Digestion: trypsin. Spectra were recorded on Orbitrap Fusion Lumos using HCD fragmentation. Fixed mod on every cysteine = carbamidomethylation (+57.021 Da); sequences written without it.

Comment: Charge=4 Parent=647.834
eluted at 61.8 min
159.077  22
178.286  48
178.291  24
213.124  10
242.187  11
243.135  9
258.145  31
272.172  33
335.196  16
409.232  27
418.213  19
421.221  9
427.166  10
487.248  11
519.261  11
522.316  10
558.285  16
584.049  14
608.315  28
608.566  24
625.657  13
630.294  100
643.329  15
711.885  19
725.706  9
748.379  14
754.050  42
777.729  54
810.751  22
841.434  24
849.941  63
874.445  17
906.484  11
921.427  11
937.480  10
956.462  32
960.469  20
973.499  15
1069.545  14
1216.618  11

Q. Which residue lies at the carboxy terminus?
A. Arginine, i.e. R.

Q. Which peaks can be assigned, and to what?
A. b_2 at 159.08, b_3 at 258.15, y_2 at 272.17, y_5++ at 335.20, y_3 at 409.23, y_7++ at 421.22, y_4 at 522.32, y_22++++ at 608.32, y_22++++ isotope at 608.57, parent-H2O++++ at 643.33, y_13++ at 748.38, y_20+++ at 754.05, y_21+++ at 777.73, y_22+++ at 810.75, y_7 at 841.43, b_17++ at 874.45, y_16++ at 937.48, y_8 at 956.46, b_19++ at 960.47, y_9 at 1069.55, y_10 at 1216.62

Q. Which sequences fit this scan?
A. SAVASEVAHQLHAAFLDGDFLHPR
Est. probability: 0.99